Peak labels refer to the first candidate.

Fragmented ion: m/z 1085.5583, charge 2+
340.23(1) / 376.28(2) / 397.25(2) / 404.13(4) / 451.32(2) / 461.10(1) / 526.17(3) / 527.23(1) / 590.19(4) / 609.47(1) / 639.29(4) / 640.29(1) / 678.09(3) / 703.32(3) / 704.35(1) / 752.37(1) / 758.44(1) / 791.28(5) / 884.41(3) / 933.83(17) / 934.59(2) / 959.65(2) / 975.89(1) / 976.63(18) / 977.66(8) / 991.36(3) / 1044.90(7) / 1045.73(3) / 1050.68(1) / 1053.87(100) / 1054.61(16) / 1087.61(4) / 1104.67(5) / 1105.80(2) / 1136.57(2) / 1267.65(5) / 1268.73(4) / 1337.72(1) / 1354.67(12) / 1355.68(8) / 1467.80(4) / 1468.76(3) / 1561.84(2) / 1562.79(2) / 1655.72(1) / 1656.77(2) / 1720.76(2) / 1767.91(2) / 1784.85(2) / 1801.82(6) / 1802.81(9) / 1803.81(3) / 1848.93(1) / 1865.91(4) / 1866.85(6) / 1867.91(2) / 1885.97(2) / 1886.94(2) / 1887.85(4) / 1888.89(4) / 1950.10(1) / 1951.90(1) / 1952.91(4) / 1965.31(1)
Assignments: 451.32 -> y1 +K(itraq8); 976.63 -> y6; 1104.67 -> y7 +Q; 1267.65 -> y8 +Y; 1354.67 -> y9 +S; 678.09 -> y9^2+; 1467.80 -> y10 +L; 1865.91 -> y14; 933.83 -> y14^2+; 404.13 -> b3 +(ac)-M(ox)DV; 461.10 -> b4 +G; 590.19 -> b5 +E; 703.32 -> b6 +L; 959.65 -> y6-17; 1087.61 -> y7-17; 704.35 -> b6 13C; 977.66 -> y6 13C; 1105.80 -> y7 13C; 1268.73 -> y8 13C; 1355.68 -> y9 13C; 1468.76 -> y10 13C
Putative peptide: (ac)-M(ox)DVGELLSYQPNRGTK(itraq8)
Estimated probability: 99%
PTMs: acetylation on the N-terminus, oxidation on M1 and an iTRAQ 8-plex tag on K16
Chemical formula: C86[13C]7H152N25[15N]O31S
Theoretical neutral mass: 2169.1043 Da
Precursor error: -1.0 ppm
Share of listed intensity explained: 34%
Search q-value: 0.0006
Order not shown by the fragments: M1-D2, P11-T15

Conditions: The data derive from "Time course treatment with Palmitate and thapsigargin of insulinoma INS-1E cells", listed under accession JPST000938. The sample is from Rattus rattus. Conditions of this sample: material: INS-1E insulinoma cells; strain: INS-1E. Proteolytic enzyme: trypsin. MS instrument: LTQ Orbitrap Velos | fragmentation: CID. Fragment masses are of low resolution, good to about 0.5 m/z.